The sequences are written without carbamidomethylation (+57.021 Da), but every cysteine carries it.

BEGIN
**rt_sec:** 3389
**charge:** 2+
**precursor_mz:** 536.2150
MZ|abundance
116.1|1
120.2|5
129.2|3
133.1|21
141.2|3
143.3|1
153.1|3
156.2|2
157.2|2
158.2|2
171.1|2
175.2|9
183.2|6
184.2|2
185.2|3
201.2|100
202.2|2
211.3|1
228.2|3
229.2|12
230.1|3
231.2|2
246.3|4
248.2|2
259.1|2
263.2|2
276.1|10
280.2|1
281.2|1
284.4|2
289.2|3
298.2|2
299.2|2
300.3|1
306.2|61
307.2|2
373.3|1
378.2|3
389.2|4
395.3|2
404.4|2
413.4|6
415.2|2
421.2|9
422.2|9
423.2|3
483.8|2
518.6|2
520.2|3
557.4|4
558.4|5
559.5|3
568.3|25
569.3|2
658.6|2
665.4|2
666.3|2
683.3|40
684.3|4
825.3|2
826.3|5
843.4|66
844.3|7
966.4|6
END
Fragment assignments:
| m/z | ion |
|---|---|
| 175.2 | y(1) |
| 306.2 | y(2) |
| 421.2 | y(3) |
| 568.3 | y(4) |
| 683.3 | y(5) |
| 843.4 | y(6) |
| 422.2 | y(6)²⁺ |
| 229.2 | b(2) |
| 389.2 | b(3) |
| 289.2 | y(2)-NH3 |
| 666.3 | y(5)-NH3 |
| 826.3 | y(6)-NH3 |
| 201.2 | a(2) |
| 120.2 | immonium F |
| 569.3 | y(4) M+1 |
| 684.3 | y(5) M+1 |
| 844.3 | y(6) M+1 |
Putative peptide: DLCDFDMR - confident, 99%
Modifications: only the fixed ones
Chemical formula: C43H66N12O16S2
Calculated mass: 1070.4161 Da
Mass error: -0.6 ppm
Share of listed intensity explained: 72%
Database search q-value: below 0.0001
Protein: Uncharacterized protein (SPN3US_0039, G5DED2)
Species: Salmonella phage
Precursor neutral mass: 1070.415 Da

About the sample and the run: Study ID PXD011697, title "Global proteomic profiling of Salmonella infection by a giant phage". The sample originates from Salmonella phage SPN3US. Sample conditions: material: cells; medium: M9CA medium with glucose. Cleaved with trypsin. Spectra were acquired on Orbitrap Fusion Lumos. MS2 resolution: low (0.5 m/z tolerance).